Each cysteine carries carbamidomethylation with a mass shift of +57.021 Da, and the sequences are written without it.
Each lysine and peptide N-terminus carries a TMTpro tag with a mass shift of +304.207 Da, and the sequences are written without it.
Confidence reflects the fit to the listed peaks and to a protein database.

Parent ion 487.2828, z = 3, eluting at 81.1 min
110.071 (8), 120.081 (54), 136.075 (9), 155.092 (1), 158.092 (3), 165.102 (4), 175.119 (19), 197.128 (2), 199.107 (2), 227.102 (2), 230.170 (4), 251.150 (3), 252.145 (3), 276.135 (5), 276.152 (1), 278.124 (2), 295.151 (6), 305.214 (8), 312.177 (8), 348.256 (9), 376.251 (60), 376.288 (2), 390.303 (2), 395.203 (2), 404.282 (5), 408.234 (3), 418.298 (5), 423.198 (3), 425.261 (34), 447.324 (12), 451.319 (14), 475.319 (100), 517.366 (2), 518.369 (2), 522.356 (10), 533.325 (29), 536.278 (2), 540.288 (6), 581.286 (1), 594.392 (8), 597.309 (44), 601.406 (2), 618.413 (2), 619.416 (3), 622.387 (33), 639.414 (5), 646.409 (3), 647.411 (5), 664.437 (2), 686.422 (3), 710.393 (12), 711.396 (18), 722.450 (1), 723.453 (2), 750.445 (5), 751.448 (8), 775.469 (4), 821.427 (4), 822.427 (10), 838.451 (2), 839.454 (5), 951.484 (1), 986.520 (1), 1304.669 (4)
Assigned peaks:
m/z 475.319: b2
m/z 376.251: b1
m/z 120.081: imm(F)
m/z 597.309: y5
m/z 425.261: y3
m/z 622.387: b3
m/z 175.119: y1
m/z 710.393: y6
m/z 447.324: a2
m/z 348.256: a1
m/z 110.071: imm(H)
m/z 305.214: tag ion
m/z 312.177: y2
m/z 594.392: a3
m/z 540.288: y4
m/z 295.151: y2-NH3
m/z 750.445: b4
m/z 276.135: internal-FQ
m/z 821.427: y7-NH3
m/z 251.150: internal-LH
m/z 408.234: y3-NH3
m/z 423.198: internal-GDLH
m/z 158.092: y1-NH3
m/z 838.451: y7
m/z 722.450: a4
Candidate: AVFQLGDLHR (confident, 99%)
Formula: C60[13C]7H107N17[15N]2O17
Backbone bonds with an ion: 9 of 9
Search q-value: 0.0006
Protein: Prolyl 4-hydroxylase subunit alpha-2 (P4ha2, Q60716)
Location: 218-227
Species: Mus musculus
Measured neutral mass: 1458.827 Da
Peptide ends: one end was not made by the enzyme

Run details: The sample was sourced from Mus musculus. The sample: material: chondrocytes; extract: total protein (unenriched); fraction: 12. Protease for the digest: trypsin. For these measurements the instrument was Orbitrap Fusion Lumos.